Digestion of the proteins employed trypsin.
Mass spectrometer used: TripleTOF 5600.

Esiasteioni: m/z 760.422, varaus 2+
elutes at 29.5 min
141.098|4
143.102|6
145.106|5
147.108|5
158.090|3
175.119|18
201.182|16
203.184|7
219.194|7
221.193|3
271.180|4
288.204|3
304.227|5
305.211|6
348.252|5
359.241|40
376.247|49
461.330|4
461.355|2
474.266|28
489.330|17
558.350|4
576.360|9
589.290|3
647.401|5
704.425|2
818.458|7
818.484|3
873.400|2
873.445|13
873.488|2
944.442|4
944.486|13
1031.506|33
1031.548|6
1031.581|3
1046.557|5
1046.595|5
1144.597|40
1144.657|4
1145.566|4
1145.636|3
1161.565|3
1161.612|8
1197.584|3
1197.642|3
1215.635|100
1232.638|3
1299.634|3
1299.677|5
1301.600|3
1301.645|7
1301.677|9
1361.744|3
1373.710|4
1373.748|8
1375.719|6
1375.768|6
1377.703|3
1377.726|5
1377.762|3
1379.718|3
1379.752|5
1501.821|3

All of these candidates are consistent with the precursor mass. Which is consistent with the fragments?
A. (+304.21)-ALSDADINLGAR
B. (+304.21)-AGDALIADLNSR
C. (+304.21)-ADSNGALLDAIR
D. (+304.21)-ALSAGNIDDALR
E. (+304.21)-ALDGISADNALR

The answer is D. Matched ions (b and y): 7 for A, 5 for B, 9 for C, 18 for D and 9 for E.

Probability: 0.99
Ions assigned:
175.12  y1
288.20  y2
359.24  y3
474.27  y4
589.29  y5
873.45  y8
944.49  y9
1031.51  y10
1144.60  y11
376.25  b1
489.33  b2
576.36  b3
647.40  b4
704.43  b5
818.46  b6
1046.60  b8
1161.61  b9
1232.64  b10
158.09  y1-NH3
271.18  y2-NH3
558.35  b3-H2O
1215.64  b10-NH3
348.25  a1
461.33  a2
305.21  intact tag